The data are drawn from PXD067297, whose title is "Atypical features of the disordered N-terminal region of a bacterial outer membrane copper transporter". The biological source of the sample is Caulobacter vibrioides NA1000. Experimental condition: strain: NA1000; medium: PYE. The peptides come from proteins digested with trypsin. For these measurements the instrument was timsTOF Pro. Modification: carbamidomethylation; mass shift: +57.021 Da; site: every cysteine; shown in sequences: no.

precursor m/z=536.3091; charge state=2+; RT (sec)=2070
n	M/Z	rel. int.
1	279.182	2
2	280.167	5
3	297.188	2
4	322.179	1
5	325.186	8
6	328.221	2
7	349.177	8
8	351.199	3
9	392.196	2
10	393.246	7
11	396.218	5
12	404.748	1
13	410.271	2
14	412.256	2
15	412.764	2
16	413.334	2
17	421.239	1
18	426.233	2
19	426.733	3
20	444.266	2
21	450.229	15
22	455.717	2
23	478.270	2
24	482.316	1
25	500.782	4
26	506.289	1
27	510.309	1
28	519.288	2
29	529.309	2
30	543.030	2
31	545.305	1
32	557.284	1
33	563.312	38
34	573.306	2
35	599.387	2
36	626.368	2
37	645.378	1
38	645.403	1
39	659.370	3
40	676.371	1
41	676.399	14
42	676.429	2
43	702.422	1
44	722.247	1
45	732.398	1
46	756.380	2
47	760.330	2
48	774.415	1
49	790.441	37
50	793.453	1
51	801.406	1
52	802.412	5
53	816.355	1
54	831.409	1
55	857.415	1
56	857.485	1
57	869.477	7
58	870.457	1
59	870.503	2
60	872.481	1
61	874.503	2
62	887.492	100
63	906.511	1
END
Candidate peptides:
* ALPNILTSSR [99%]
Calculated monoisotopic mass: 1070.6084 Da
Precursor error: -4.4 ppm
Explained intensity: 72%
Bonds covered: 6 of 9
Protein match: CDP-diacylglycerol--glycerol-3-phosphate 3-phosphatidyltransferase (CCNA_03002, A0A0H3CAH8)
Location: 3-12
Species: Caulobacter vibrioides
Order not shown by the fragments: A1-L2, S8-R10
Fragment ions:
- y8, 887.492
- y5, 563.312
- y7, 790.441
- y4, 450.229
- y6, 676.399
- LPN internal, 325.186
- y3, 349.177
- y8-18, 869.477
- b4, 396.218
- y6-17, 659.370
- ILT internal, 328.221
- y8-17, 870.457
- y5-18, 545.305
- b8-17, 793.453